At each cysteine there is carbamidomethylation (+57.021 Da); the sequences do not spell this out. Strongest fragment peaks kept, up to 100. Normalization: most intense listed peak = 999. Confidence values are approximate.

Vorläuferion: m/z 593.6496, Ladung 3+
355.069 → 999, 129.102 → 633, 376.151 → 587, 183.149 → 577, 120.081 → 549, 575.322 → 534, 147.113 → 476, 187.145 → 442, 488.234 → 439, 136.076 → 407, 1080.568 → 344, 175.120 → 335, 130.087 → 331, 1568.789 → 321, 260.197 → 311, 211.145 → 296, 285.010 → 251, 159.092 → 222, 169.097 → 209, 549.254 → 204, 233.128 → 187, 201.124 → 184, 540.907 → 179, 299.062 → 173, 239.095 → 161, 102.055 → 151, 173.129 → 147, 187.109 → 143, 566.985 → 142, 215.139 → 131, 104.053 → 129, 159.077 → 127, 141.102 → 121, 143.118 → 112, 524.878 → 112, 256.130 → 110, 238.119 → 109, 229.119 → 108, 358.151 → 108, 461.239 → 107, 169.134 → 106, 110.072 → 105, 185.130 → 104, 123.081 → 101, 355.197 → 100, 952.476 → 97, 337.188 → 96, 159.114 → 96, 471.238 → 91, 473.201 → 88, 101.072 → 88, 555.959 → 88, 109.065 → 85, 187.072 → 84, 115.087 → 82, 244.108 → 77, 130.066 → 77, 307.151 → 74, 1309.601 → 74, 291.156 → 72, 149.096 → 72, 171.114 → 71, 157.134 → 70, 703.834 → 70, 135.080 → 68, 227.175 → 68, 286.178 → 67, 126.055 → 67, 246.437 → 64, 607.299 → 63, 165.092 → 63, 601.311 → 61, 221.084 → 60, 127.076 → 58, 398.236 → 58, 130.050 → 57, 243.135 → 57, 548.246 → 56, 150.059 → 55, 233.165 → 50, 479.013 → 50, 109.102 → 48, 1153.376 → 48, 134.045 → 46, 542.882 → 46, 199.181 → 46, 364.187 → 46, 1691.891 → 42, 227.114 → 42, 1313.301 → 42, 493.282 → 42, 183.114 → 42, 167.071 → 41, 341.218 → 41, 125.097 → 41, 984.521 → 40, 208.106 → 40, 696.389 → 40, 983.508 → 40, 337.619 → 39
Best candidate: LPPYDIPGMVSVVELK + a sodium ion in place of a proton (+21.982 Da) (site open)
Probability: 0.40
Alternative assignments: none of these - 0.60
Interpreted peaks: imm. M 104.05, y1-H2O 129.10, y1-NH3 130.09, imm. Y 136.08, y1 147.11, a2 183.15, b2 211.15, y2 260.20, int(VSV) 286.18, int(VE[+21.9819]L) 364.19, int(PYD) 376.15, y7++ 398.24, int(PPYD) 473.20, y15+++ 555.96, y6 696.39, y9 983.51, y10 1080.57, y14 1568.79

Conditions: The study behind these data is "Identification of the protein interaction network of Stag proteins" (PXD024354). Species: Homo sapiens. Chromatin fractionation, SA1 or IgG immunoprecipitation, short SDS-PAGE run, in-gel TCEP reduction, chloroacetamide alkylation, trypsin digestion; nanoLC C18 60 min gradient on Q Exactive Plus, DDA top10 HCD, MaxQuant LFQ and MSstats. Sample conditions: strain: HCT116 RAD21-mAID-mClover OsTIR1; material: chromatin-bound protein immunoprecipitate. The enzyme used for digestion was trypsin. Fragments with a clear isotope pattern were recalculated as singly charged ions.